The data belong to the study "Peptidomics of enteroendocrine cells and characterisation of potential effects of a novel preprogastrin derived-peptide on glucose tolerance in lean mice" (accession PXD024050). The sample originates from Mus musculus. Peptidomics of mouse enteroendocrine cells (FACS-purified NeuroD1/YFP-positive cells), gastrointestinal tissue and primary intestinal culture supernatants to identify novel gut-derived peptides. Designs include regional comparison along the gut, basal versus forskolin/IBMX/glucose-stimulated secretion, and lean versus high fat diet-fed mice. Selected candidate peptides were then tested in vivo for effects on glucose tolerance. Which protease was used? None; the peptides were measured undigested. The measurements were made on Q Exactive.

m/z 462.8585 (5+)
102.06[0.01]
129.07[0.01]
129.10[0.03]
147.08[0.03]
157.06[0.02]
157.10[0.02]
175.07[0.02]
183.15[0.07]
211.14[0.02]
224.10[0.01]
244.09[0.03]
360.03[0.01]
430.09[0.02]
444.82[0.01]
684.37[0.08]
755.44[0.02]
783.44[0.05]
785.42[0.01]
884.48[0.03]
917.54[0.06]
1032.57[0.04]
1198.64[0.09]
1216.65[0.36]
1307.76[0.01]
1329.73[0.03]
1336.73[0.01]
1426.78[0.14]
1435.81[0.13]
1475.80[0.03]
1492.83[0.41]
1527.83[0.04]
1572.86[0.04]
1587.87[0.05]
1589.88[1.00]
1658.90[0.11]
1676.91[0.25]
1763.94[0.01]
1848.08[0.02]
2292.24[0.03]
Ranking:
- IGRIEDVTPIPSDSTRRKGGR | 0.90
Modifications: none
Calculated monoisotopic mass: 2309.2564 Da
Error: -0.1 ppm
Intensity explained: 28%
Observed mass: 2309.256 Da
Order taken from the database: I1-D6, P11-S12, S14-R21
What each peak is:
102.06	imm(E)
684.37	b_6
755.44	a_7
783.44	b_7
884.48	b_8
917.54	y_8
1032.57	y_9
1198.64	y_11-18
1216.65	y_11
1329.73	y_12
1426.78	y_13
1527.83	y_14